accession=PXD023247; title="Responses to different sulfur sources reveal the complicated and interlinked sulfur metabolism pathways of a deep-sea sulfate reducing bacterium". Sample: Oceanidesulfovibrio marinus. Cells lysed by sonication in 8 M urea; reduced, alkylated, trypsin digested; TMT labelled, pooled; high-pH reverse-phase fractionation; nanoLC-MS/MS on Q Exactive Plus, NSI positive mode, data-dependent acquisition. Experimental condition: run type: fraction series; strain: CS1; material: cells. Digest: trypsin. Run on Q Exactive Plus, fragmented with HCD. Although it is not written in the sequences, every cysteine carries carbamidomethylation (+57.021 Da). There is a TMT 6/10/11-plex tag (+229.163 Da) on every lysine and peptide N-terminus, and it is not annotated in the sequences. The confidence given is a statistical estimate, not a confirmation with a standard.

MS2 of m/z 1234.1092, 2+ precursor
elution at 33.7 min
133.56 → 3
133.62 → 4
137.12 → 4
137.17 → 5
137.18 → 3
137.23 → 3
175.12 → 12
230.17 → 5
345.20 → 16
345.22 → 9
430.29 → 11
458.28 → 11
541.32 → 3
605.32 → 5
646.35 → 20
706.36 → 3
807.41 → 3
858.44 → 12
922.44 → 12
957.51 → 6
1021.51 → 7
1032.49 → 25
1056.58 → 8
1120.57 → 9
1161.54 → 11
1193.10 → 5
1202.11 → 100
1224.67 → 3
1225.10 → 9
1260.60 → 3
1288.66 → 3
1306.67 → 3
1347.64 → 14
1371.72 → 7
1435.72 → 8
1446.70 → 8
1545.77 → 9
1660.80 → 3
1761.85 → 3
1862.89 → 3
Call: DIM[+15.9949]TTDVVSVEPSSDTAEAVR
Conf.: very strong, 99%
Mass error: +1.6 ppm | Share of listed intensity explained: 93% | Organism: Oceanidesulfovibrio marinus | Order not fixed by the main ion series: P12-D15, T16-E18, A19-V20
Explained peaks: 175.12 [y1 +R]; 345.22 [y3 +AV]; 646.35 [y6 +TAE]; 1032.49 [y10]; 1161.54 [y11 +E]; 1260.60 [y12 +V]; 1347.64 [y13 +S]; 1446.70 [y14 +V]; 1545.77 [y15 +V]; 1660.80 [y16 +D]; 1761.85 [y17 +T]; 1862.89 [y18 +T]; 345.20 [b1 +D]; 458.28 [b2 +I]; 605.32 [b3 +M[+15.9949]]; 706.36 [b4 +T]; 807.41 [b5 +T]; 922.44 [b6 +D]; 1021.51 [b7 +V]; 1120.57 [b8 +V]; 1306.67 [b10 +SV]; 1435.72 [b11 +E]; 541.32 [b3-CH4SO]; 858.44 [b6-CH4SO]; 957.51 [b7-CH4SO]; 1056.58 [b8-CH4SO]; 1288.66 [b10-H2O]; 1371.72 [b11-CH4SO]; 430.29 [a2]; 1202.11 [precursor-CH4SO^2]; 1225.10 [precursor-H2O^2]; 230.17 [whole tag]